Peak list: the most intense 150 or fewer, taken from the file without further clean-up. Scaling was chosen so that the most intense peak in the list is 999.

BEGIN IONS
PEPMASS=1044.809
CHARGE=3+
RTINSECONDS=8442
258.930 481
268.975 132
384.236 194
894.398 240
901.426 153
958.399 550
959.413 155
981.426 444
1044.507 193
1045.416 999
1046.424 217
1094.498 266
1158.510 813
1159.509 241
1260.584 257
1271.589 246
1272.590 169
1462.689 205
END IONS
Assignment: INRPAFSDETESNWDVILSGGSNDSM[Oxidation]FK (prob. 60%); alternatively another sequence or form (prob. 40%)
Precursor neutral mass: 3131.405 Da
Assigned peaks: y9 at 958.399 | y11 at 1158.510 | y12 at 1271.589 | b3 at 384.236 | b11 at 1260.584 | y9-CH4SO at 894.398 | y10-CH4SO at 981.426 | y11 iso1 at 1159.509 | y12 iso1 at 1272.590

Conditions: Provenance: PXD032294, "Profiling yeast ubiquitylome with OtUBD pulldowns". The sample material stems from Saccharomyces cerevisiae. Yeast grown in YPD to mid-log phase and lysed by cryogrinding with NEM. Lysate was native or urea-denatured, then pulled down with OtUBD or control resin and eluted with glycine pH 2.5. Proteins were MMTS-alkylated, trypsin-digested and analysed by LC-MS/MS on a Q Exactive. Conditions of this sample: material: whole cell lysate, affinity pulldown eluate; medium: YPD; time: mid-exponential phase. The enzyme used for digestion was trypsin. The instrument was Q Exactive.